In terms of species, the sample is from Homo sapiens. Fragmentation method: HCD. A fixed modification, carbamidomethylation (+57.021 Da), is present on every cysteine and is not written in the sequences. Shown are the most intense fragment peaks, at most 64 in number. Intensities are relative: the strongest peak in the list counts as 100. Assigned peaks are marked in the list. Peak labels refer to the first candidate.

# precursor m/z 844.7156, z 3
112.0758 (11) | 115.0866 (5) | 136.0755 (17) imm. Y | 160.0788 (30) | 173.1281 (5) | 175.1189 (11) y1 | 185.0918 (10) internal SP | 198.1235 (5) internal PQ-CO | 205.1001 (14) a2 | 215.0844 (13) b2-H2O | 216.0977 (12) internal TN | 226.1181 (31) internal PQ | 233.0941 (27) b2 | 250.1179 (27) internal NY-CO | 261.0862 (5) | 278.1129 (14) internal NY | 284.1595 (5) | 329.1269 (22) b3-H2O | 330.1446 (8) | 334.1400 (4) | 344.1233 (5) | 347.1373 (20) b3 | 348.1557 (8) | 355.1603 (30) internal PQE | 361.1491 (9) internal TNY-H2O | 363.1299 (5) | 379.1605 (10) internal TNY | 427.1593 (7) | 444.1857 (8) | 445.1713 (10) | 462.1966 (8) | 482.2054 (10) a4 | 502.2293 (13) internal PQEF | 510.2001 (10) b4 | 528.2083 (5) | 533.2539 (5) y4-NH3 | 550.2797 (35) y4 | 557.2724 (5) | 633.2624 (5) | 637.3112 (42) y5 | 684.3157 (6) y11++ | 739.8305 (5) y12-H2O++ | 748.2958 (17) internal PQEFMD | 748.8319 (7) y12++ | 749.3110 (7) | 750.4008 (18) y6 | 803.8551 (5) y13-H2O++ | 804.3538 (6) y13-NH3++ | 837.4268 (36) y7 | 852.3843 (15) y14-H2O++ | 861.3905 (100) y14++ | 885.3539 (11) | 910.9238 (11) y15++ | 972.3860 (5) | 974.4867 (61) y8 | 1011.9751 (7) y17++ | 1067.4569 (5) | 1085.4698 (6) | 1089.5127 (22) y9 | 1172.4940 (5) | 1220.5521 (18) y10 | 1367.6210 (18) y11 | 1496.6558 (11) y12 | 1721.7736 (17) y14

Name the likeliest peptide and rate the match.
#1 MTNYTTVPQEFMDHSISPFMR, 99%

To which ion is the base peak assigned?
The identity of the m/z 861.3905 peak is y14++: the last 14 residues (PQEFMDHSISPFMR), charge 2+.

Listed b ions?
b2, b3 and b4.

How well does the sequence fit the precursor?
A theoretical m/z of 844.7167 puts the error at -1.3 ppm.

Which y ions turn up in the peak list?
y1, y4, y5, y6, y7, y8, y9, y10, y11, y12, y14, y15 and y17.